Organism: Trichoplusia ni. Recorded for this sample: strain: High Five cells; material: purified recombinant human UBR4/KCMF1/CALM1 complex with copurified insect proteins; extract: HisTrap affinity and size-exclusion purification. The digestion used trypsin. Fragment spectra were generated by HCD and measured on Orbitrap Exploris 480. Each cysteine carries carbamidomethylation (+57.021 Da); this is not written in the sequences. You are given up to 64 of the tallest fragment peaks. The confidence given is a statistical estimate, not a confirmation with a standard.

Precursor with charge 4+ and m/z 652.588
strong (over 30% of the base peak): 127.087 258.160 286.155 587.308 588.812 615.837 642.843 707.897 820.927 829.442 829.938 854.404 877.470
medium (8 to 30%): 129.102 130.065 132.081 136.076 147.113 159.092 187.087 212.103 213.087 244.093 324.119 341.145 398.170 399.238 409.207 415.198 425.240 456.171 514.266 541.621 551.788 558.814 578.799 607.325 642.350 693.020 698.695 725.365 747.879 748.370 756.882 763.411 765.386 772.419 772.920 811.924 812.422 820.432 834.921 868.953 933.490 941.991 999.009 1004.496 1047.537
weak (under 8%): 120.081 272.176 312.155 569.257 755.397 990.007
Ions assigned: y1 = 147.113 | y9^2 = 558.814 | y10^2 = 615.837 | y12^2 = 707.897 | y13^2 = 772.419 | y14^2 = 820.927 | y15^2 = 877.470 | y16^2 = 941.991 | y17^2 = 999.009 | y18^2 = 1047.537 | y18^3 = 698.695 | b2 = 286.155 | b3 = 399.238 | b4 = 514.266 | b6 = 725.365 | b7 = 854.404 | y1-18 = 129.102 | y10-17^2 = 607.325 | y11-18^2 = 642.350 | y11-17^2 = 642.843 | y13-18^2 = 763.411 | y14-18^2 = 811.924 | y15-17^2 = 868.953 | y17-18^2 = 990.007 | a2 = 258.160 | internal-PN = 212.103 | internal-DP = 213.087 | internal-NE = 244.093 | internal-PNE = 341.145 | internal-WLD = 415.198 | internal-DPNE = 456.171 | Imm-W = 159.092 | y13^2 iso1 = 772.920 | y14-18^2 iso1 = 812.422
Leading candidate: VWLDPNEIN(-nh3)EIANTNSRQNIRK - moderate